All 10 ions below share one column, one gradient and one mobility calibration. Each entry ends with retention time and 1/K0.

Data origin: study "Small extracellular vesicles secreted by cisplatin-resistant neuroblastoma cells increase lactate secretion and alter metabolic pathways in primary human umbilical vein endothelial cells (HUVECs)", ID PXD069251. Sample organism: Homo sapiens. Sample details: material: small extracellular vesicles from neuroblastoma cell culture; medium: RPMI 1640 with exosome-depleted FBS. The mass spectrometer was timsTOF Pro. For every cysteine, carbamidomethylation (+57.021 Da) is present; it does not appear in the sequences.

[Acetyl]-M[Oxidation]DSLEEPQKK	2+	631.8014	13.1	0.920
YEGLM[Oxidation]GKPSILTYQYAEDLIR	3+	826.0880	44.5	0.947
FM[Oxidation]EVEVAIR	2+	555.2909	27.8	0.864
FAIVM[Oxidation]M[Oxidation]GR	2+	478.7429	20.0	0.804
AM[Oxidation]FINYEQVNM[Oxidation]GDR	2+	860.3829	26.3	1.055
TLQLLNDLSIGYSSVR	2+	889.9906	49.1	1.104
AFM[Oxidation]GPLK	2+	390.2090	17.0	0.714
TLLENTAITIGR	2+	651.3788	34.3	0.946
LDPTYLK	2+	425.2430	20.7	0.782
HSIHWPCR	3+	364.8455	11.3	0.732